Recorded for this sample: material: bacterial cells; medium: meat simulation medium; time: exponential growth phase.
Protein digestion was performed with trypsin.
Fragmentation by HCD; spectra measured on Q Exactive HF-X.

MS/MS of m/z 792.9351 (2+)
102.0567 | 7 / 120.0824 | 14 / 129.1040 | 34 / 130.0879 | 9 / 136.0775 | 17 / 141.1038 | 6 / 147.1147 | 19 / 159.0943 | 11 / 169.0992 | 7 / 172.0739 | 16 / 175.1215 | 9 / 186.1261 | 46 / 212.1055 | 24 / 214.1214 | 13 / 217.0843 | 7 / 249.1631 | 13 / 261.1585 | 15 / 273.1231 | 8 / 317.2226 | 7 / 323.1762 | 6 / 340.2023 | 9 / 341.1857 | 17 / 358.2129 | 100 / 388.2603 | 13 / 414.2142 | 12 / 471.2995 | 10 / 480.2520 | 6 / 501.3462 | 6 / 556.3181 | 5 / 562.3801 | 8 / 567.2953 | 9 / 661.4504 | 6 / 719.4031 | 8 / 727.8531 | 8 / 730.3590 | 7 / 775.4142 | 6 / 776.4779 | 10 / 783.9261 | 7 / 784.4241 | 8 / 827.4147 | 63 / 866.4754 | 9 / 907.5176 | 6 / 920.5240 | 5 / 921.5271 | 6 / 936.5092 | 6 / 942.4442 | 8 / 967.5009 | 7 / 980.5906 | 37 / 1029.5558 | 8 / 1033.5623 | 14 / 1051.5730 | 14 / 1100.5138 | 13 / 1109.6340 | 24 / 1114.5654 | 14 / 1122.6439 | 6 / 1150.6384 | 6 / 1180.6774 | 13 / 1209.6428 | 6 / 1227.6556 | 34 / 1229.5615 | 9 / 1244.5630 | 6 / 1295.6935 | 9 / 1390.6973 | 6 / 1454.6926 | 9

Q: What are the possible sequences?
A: KGELQYFTFLPNK - 99%

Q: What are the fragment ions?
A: y1 147.1147, y2 261.1585, y3 358.2129, y4 471.2995, y8 1029.5558, b2 186.1261, b5 556.3181, b8 967.5009, b9 1114.5654, b10 1227.6556, y1-18 129.1040, y1-17 130.0879, y3-18 340.2023, y3-17 341.1857, b2-17 169.0992, b10-18 1209.6428, precursor-18^2+ 783.9261, precursor-17^2+ 784.4241, int. PN 212.1055, immonium E 102.0567, immonium F 120.0824, immonium Y 136.0775

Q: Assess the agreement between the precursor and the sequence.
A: Calc. m/z 792.9247, error +13.2 ppm.

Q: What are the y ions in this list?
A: y1, y2, y3, y4 and y8.

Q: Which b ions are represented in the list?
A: b2, b5, b8, b9 and b10.